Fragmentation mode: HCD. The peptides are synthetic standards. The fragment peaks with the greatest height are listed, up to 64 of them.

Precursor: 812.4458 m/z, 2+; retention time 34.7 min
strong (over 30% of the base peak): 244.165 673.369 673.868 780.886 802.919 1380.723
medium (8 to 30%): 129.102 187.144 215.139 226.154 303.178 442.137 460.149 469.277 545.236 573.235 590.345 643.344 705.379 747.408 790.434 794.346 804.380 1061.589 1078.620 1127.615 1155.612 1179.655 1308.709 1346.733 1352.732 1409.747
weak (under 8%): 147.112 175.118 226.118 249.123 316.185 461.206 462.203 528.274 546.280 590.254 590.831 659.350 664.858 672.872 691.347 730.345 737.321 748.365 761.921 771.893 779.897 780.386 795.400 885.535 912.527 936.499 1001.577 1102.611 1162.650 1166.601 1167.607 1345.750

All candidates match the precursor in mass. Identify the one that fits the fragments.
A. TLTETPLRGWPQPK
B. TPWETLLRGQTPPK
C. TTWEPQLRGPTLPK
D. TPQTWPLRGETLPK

A.

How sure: 99%
Fragment assignments: 129.102: y1-H2O, 147.112: y1, 187.144: a2, 215.139: b2, 226.154: y2-H2O, 244.165: y2, 316.185: b3, 469.277: y4, 528.274: b5-H2O, 546.280: b5, 590.345: y10++, 705.379: y12++, 761.921: y13++, 912.527: b8, 1061.589: y9-NH3, 1078.620: y9, 1127.615: a10, 1155.612: b10, 1162.650: y10-NH3, 1179.655: y10, 1308.709: y11, 1352.732: a12, 1380.723: b12, 1409.747: y12